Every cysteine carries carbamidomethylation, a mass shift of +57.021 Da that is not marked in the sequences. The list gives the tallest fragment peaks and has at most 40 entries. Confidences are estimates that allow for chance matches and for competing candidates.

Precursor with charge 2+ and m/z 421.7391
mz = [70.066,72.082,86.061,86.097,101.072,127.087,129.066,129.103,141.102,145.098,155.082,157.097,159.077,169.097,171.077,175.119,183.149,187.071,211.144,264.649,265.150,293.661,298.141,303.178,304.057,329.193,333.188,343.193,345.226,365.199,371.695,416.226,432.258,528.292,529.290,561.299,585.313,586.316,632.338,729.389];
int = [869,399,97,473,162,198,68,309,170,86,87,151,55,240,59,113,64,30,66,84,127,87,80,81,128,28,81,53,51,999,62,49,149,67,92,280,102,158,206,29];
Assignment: IPAEVTGR, near certain, 99%
Modified residues: none
Molecular formula: C36H63N11O12
Monoisotopic mass: 841.4658 Da
Matched intensity: 64%
Bonds covered: 6 of 7
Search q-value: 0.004
From protein: Titin (Ttn, A2ASS6)
Neutral mass: 841.464 Da
Fragment ions: 70.07 = immonium P; 72.08 = immonium V; 86.10 = immonium L/I; 141.10 = internal PA-CO; 159.08 = internal TG; 169.10 = internal PA; 175.12 = y1; 183.15 = a2; 211.14 = b2; 298.14 = internal PAE; 333.19 = y3; 365.20 = y7 2+; 432.26 = y4; 561.30 = y5; 632.34 = y6; 729.39 = y7

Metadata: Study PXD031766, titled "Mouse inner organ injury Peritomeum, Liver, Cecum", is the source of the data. The sample analysed here came from Mus musculus. Sample details: strain: C57BL/6J; genotype: wild type; material: peritoneum; site: original labeled patch; treatment: surface matrix labeling with NHS-biotin and distant injury; time: 24 hours post injury; extract: streptavidin pulldown of biotin-labeled matrix. Protein cleavage by trypsin. MS/MS on Q Exactive HF, fragmentation by HCD.